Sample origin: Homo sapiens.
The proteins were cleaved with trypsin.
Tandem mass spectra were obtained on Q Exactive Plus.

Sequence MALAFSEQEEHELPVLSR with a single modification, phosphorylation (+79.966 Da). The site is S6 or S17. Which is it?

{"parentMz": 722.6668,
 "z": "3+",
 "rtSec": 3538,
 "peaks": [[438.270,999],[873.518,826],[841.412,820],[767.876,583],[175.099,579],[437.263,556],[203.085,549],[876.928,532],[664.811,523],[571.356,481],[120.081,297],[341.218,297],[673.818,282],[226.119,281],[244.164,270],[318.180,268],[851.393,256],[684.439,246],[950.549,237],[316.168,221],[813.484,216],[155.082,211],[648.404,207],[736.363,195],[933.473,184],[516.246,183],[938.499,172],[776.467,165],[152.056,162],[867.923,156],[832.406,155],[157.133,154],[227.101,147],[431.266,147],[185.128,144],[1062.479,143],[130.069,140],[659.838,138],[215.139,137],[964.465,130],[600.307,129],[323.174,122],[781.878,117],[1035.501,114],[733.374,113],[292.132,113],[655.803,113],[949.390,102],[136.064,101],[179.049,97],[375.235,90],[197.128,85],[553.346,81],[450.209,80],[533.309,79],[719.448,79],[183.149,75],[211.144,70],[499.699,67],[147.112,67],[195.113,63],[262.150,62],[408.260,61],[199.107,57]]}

A fit to y5 at 571.356, y6 at 684.439 and y8 at 950.549 is obtained with S6 and not with S17. The modification is located at S6, i.e. MALAFS[Phospho]EQEEHELPVLSR.

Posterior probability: 0.99
Marked peaks: {"120.081": "imm(F)", "203.085": "b2", "262.150": "y2", "316.168": "b3", "375.235": "y3", "553.346": "y5-H2O", "571.356": "y5", "659.838": "y11-H2O++", "684.439": "y6", "733.374": "y12++", "767.876": "y13-H3PO4++", "813.484": "y7", "841.412": "y14-H3PO4++", "876.928": "y15-H3PO4++", "933.473": "y16-H3PO4++", "950.549": "y8"}